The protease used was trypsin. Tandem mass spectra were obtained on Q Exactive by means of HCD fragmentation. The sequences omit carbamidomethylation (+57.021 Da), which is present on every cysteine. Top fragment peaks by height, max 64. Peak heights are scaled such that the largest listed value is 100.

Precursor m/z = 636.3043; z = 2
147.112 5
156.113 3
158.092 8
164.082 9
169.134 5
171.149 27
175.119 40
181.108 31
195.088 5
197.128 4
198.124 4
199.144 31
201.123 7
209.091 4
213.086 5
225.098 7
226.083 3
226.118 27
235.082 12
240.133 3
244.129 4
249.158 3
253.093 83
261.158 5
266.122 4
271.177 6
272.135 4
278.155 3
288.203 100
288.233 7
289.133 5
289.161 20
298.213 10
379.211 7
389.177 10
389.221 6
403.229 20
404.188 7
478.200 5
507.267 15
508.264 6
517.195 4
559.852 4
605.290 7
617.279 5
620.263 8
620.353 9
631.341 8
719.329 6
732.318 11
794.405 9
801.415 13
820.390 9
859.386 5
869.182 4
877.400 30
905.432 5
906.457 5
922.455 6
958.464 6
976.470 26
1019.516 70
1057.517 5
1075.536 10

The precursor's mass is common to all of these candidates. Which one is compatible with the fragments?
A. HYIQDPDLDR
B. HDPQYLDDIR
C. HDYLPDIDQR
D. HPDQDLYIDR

B; HDPQYLDDIR. b and y ions with a match: 2 for A, 9 for B, 3 for C and 5 for D.

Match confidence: almost certain
Peaks accounted for: y2 (288.203) | b2 (253.093) | y8 (1019.516) | y1 (175.119) | internal-PQ (226.118) | y3 (403.229) | b2-H2O (235.082) | internal-PQYLDD (732.318) | y6 (794.405) | y1-NH3 (158.092) | y5 (631.341) | a2 (225.098) | y2-NH3 (271.177) | y7 (922.455) | internal-DP (213.086) | b4 (478.200) | y7-NH3 (905.432) | internal-PQ-CO (198.124)